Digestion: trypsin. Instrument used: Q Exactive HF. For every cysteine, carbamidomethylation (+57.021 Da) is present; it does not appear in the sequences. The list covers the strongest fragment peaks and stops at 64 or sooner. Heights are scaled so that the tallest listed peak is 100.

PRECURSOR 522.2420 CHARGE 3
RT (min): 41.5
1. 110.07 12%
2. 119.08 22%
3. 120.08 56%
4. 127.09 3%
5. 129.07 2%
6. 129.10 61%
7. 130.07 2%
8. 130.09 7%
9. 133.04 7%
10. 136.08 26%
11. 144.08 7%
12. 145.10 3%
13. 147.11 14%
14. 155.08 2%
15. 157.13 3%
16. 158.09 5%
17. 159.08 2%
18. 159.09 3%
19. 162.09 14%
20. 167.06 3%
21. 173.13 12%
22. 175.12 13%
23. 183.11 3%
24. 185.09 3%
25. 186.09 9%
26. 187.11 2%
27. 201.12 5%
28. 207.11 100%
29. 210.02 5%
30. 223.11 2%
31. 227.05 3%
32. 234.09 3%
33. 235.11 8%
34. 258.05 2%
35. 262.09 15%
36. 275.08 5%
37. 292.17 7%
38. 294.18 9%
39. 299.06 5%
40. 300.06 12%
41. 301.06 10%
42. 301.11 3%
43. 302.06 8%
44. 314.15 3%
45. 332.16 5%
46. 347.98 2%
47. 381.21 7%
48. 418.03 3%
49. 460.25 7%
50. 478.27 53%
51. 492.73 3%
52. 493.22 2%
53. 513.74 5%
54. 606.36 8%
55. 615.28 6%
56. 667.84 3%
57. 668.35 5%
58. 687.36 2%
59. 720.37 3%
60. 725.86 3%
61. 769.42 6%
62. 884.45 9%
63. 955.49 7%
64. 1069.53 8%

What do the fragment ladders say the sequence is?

Precursor at m/z 522.2420 and 3+, hence neutral mass 1563.704 Da.

We read the y series from the C-terminus, starting from water plus a proton (19.018):
y1 147.11: +128.09 = K
y2 294.18: +147.07 = F
y3 381.21: +87.03 = S
y4 478.27: +97.06 = P
y5 606.36: +128.09 = K
y6 769.42: +163.06 = Y
y7 884.45: +115.03 = D
y8 955.49: +71.04 = A
y9 1069.53: +114.04 = N
Subtracting the last y ion from MH+: 495.18 = a stretch of undetermined residues

Partial sequence: [gap 495.18]NADYKPSFK.

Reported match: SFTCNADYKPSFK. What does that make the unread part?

495.18 Da is SFTC(+57.02), whose residues add up to 495.179.
Total: 1563.703 Da calculated, 1563.704 Da from the precursor.

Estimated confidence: 99%
Peak assignments:
  120.08 imm(F)
  129.10 y1-H2O
  130.09 y1-NH3
  133.04 imm(C(cam))
  136.08 imm(Y)
  147.11 y1
  158.09 int. NA-CO
  185.09 int. PS
  186.09 int. NA
  207.11 a2
  234.09 int. TC-CO
  235.11 b2
  262.09 int. TC
  275.08 int. CN
  292.17 int. YK
  294.18 y2
  301.11 int. NAD
  314.15 int. PSF-H2O
  332.16 int. PSF
  381.21 y3
  460.25 y4-H2O
  478.27 y4
  606.36 y5
  615.28 y10^2
  769.42 y6
  884.45 y7
  955.49 y8
  1069.53 y9